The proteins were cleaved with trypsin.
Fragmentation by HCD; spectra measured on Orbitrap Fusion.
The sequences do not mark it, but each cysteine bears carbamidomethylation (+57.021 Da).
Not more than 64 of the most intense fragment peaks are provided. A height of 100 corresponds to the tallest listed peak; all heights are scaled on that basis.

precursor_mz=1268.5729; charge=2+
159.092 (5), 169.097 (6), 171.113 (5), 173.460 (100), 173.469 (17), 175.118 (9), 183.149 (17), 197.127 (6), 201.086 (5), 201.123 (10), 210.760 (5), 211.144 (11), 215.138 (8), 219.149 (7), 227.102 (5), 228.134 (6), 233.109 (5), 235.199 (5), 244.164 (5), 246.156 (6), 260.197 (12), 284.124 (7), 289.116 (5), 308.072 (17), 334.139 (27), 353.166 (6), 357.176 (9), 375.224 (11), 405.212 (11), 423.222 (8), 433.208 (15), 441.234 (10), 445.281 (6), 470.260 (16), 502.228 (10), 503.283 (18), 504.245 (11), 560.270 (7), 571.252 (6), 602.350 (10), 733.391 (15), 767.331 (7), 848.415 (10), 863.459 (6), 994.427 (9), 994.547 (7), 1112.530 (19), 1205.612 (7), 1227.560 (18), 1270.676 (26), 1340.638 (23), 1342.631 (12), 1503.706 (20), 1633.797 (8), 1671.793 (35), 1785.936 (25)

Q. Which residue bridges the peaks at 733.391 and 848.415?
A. Measured gap 115.024 versus residue mass 115.027: a match to aspartate (D).

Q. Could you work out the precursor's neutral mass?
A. The m/z less the proton mass (1.00728), all multiplied by 2, is 2535.131 Da.

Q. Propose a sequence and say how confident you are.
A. ADFVACSNPAYLDTYDMVQDLK
ID confidence: secure
Not ruled out: none in contention

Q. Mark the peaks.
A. y(2) = 260.20 | b(3) = 334.14 | int QDL = 357.18 | y(3) = 375.22 | a(4) = 405.21 | b(4) = 433.21 | y(4) = 503.28 | b(5) = 504.25 | int PAYLD = 560.27 | y(5) = 602.35 | y(6) = 733.39 | y(7) = 848.42 | y(9) = 1112.53 | y(10) = 1227.56 | y(11) = 1340.64 | y(12) = 1503.71 | y(14) = 1671.79

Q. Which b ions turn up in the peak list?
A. b3, b4 and b5.

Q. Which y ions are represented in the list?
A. y2, y3, y4, y5, y6, y7, y9, y10, y11, y12 and y14.

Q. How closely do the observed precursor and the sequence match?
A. The m/z calculates to 1268.5722, so the error is +0.6 ppm.